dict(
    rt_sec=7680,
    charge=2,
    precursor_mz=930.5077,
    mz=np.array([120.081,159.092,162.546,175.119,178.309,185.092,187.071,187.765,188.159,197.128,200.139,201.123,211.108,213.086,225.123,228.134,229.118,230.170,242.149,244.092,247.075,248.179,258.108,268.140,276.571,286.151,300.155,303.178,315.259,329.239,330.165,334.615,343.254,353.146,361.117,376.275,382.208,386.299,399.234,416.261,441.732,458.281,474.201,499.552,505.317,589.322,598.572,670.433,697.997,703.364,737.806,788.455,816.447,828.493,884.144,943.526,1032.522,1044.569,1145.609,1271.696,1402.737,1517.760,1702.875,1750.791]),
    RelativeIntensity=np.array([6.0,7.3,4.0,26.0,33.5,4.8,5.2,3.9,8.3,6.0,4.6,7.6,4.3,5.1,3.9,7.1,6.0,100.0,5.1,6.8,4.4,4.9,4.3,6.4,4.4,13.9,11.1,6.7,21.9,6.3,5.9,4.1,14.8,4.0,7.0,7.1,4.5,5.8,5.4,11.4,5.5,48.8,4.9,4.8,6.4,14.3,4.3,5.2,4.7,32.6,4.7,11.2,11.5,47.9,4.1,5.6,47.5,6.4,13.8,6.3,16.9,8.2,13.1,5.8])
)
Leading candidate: [+229.1629]-IDMNLTDLLGELQR
How sure: confident, 99%
Modifications: a TMT 6/10/11-plex tag on the N-terminus
Error: -0.9 ppm
Explained intensity: 73%
Cleavages seen: 11 of 13
Stretches of unproven order: L9-E11
Fragment assignments:
175.119: y1
303.178: y2
416.261: y3
828.493: y7
943.526: y8
1044.569: y9
1271.696: y11
1402.737: y12
1517.760: y13
343.254: b1
458.281: b2
589.322: b3
703.364: b4
816.447: b5
1032.522: b7
1145.609: b8
286.151: y2-NH3
399.234: y3-NH3
315.259: a1
788.455: a5
187.071: GE internal
200.139: NL-CO internal
201.123: DL-CO internal
228.134: NL internal
229.118: DL internal
242.149: LQ internal
247.075: DM internal
300.155: LGE internal
330.165: LTD internal
361.117: DMN internal
474.201: DMNL internal
230.170: intact tag

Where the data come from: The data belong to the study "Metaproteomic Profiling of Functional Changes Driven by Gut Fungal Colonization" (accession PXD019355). The sample was prepared from Mus musculus. Conditions of this sample: material: jejunal tissue. Proteins were proteolysed with trypsin. The fragmentation method was HCD, and the measurements were made on Orbitrap Fusion Lumos.